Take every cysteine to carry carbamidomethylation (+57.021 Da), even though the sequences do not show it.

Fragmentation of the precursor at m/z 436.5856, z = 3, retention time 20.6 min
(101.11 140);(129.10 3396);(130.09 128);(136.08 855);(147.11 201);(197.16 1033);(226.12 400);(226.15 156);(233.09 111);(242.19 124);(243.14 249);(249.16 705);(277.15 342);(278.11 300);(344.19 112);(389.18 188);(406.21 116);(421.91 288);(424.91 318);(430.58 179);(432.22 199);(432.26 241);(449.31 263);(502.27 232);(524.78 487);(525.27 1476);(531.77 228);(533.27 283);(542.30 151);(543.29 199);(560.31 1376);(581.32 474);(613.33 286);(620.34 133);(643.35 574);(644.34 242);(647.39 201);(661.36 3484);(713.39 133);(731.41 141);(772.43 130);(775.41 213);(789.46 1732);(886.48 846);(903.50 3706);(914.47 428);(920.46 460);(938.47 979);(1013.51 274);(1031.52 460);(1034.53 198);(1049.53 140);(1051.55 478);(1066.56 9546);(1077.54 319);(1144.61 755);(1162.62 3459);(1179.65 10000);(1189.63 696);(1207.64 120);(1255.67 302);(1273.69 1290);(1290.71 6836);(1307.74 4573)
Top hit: KIYNKTQREK
Certainty: 99%
Alternatives: none found
Modifications: none | Elemental formula: C57H98N18O17 | Monoisotopic mass: 1306.7357 Da | Cleavages seen: 8 of 9 | Neutral mass: 1306.735 Da | Residues the ladder does not order: R8-E9
Assigned peaks: 147.11 -> y1, 432.26 -> y3, 560.31 -> y4, 661.36 -> y5, 789.46 -> y6, 903.50 -> y7, 1066.56 -> y8, 1179.65 -> y9, 242.19 -> b2, 647.39 -> b5, 581.32 -> b9++, 129.10 -> y1-H2O, 130.09 -> y1-NH3, 542.30 -> y4-H2O, 543.29 -> y4-NH3, 643.35 -> y5-H2O, 644.34 -> y5-NH3, 772.43 -> y6-NH3, 886.48 -> y7-NH3, 1049.53 -> y8-NH3, 524.78 -> y8-H2O++, 525.27 -> y8-NH3++, 1162.62 -> y9-NH3, 502.27 -> b4-NH3, 731.41 -> b6-NH3, 1144.61 -> b9-NH3, 101.11 -> a1, 430.58 -> precursor-H2O+++, 1307.74 -> precursor, 243.14 -> internal-NK, 249.16 -> internal-IY-CO, 277.15 -> internal-IY, 278.11 -> internal-YN, 344.19 -> internal-NKT, 406.21 -> internal-YNK, 136.08 -> immonium Y

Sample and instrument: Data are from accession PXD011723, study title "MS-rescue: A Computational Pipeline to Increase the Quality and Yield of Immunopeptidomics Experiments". The sample is from Homo sapiens. No digest: the peptides were measured without adding a protease. The data come from Orbitrap Fusion Lumos.